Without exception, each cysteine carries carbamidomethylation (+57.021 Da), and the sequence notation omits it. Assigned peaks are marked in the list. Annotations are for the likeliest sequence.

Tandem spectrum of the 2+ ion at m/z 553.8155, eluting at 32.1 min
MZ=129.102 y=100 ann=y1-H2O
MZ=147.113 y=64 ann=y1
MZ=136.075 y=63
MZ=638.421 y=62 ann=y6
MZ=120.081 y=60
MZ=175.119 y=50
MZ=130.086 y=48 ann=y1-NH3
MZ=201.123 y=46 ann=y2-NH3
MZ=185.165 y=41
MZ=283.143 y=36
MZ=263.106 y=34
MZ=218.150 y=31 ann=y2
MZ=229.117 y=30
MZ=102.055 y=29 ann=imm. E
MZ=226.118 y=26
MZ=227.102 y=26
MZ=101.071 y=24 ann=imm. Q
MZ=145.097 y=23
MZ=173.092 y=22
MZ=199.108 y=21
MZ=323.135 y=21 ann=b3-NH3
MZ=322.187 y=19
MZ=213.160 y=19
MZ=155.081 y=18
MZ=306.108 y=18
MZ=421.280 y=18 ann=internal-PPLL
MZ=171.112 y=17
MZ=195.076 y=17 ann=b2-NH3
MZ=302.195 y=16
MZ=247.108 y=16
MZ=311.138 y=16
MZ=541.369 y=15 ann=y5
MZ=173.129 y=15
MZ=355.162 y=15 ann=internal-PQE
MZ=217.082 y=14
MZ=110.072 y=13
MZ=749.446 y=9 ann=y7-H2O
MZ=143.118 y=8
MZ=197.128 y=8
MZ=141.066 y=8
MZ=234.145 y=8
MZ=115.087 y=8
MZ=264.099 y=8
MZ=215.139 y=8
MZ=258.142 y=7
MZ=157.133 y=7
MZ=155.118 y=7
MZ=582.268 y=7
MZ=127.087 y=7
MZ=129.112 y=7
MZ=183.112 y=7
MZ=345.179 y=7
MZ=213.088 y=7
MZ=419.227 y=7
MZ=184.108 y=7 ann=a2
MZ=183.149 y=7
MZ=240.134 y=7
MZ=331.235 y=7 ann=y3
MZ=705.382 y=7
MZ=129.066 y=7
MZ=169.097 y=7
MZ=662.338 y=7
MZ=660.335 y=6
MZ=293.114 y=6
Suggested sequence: NPQEPPLLAK
Estimated confidence: 0.99
Modifications: none
Theoretical neutral mass: 1105.6132 Da
Precursor mass error: +3.0 ppm
Share of listed intensity explained: 39%
Bonds covered: 5 of 9
Protein: protein-L-isoaspartate(D-aspartate) O-methyltransferase (PHATRDRAFT_44531, B7FUF2)
Organism: Phaeodactylum tricornutum
Neutral mass: 1105.616 Da

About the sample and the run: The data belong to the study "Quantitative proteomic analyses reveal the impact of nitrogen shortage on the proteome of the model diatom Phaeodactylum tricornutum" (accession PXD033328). Sample: Phaeodactylum tricornutum. The sample: strain: Pt1 CCMP2561; material: cells; time: 7 days. The enzyme used for digestion was trypsin. Fragmentation by HCD; spectra measured on Q Exactive HF.